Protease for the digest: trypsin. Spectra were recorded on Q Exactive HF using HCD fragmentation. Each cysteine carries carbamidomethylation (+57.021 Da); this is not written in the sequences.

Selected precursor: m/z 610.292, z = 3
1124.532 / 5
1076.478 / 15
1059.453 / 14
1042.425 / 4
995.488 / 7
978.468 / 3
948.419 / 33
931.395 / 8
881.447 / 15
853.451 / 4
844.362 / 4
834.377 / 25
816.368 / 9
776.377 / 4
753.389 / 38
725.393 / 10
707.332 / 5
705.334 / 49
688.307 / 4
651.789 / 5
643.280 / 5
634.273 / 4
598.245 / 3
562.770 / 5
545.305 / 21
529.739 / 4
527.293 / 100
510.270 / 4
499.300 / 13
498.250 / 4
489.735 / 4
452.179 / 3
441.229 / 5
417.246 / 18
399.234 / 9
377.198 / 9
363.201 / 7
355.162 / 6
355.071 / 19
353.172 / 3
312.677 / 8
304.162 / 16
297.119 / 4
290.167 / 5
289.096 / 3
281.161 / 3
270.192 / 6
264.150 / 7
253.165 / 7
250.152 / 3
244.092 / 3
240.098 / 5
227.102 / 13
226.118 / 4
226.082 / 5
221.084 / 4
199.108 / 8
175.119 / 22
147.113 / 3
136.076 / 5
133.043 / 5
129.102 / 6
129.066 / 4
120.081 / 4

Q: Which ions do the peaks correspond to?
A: {"175.119": "y1", "304.162": "y2", "417.246": "y3", "545.305": "y4", "705.334": "y5", "353.172": "y5++", "834.377": "y6", "948.419": "y7", "1076.478": "y8", "651.789": "y10++", "270.192": "b2", "399.234": "b3", "527.293": "b4", "264.150": "b4++", "312.677": "b5++", "753.389": "b6", "377.198": "b6++", "881.447": "b7", "441.229": "b7++", "995.488": "b8", "498.250": "b8++", "1124.532": "b9", "562.770": "b9++", "688.307": "y5-NH3", "816.368": "y6-H2O", "931.395": "y7-NH3", "1059.453": "y8-NH3", "529.739": "y8-H2O++", "643.280": "y10-NH3++", "253.165": "b2-NH3", "510.270": "b4-NH3", "978.468": "b8-NH3", "489.735": "b8-NH3++", "634.273": "b10-NH3++", "499.300": "a4", "725.393": "a6", "853.451": "a7", "199.108": "internal PE-CO", "226.082": "internal NE-H2O", "226.118": "internal QP", "227.102": "internal PE", "244.092": "internal NE", "289.096": "internal CQ", "355.162": "internal EQP", "598.245": "internal PEQNE", "133.043": "imm. C(cam)"}

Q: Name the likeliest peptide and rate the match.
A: LREQPEQNECQLER (99%)

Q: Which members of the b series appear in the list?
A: b2, b3, b4, b5, b6, b7, b8 and b9.

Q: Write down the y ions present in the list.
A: y1, y2, y3, y4, y5, y6, y7, y8 and y10.